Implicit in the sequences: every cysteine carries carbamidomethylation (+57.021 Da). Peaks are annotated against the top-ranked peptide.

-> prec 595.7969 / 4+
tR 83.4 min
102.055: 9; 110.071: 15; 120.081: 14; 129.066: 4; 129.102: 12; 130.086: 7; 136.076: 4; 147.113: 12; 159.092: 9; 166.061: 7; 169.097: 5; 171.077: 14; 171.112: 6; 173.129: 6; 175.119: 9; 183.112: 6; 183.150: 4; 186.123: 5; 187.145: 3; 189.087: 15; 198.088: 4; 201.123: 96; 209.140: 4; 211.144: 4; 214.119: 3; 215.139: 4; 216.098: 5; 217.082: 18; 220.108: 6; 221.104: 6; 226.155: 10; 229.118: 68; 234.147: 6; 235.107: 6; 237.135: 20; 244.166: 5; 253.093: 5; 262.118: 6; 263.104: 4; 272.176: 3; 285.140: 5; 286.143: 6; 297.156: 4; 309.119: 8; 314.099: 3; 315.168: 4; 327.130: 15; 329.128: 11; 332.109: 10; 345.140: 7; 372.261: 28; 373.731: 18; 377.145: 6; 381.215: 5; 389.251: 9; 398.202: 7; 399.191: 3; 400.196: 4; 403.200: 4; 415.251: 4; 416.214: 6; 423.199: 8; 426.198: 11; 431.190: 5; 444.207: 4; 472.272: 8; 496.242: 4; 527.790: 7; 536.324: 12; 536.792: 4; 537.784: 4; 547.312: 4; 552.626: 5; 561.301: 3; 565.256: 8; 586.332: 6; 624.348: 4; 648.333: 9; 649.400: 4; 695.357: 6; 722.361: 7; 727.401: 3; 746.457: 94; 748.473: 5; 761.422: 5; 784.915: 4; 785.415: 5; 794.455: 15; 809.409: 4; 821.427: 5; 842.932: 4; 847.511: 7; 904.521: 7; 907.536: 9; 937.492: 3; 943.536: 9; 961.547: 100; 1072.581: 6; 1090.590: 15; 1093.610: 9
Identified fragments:
ion	m/z
y1 +K	147.113
y2 +S	234.147
y3 +F	381.215
y4 +D	496.242
y8	937.492
y9 2+ +H	537.784
y12 2+ +TVD	695.357
y14 2+ +DL	809.409
b2 +VH	237.135
b5 +PAC	565.256
y1-H2O	129.102
y1-NH3	130.086
a2	209.140
imm(H)	110.071
imm(F)	120.081
Peptide: VHPACPTDLTVDHSLQIDFSK 90%
PTMs: only the fixed ones
Chemical formula: C104H162N28O34S
Precursor error: +2.3 ppm
Matched intensity: 12%
Order not shown by the fragments: V1-H2, P3-C5, P6-T7, D8-L9, T10-D12, S14-I17
Likely also present: VEGGTPLFTLR, 2+, precursor 595.33. Ions: y1 175.119, b2 229.118, b3 286.143, y3 389.251, b5 444.207, y4 536.324, y5 649.400, y6 746.457, y7 847.511, y8 904.521, y9 961.547, y10 1090.590

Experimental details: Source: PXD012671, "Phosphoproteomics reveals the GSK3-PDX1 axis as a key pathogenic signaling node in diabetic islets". The study covers Homo sapiens and Mus musculus. Conditions of this sample: material: pancreatic islets. The digestion used trypsin. Tandem mass spectra were obtained on Q Exactive by means of HCD fragmentation.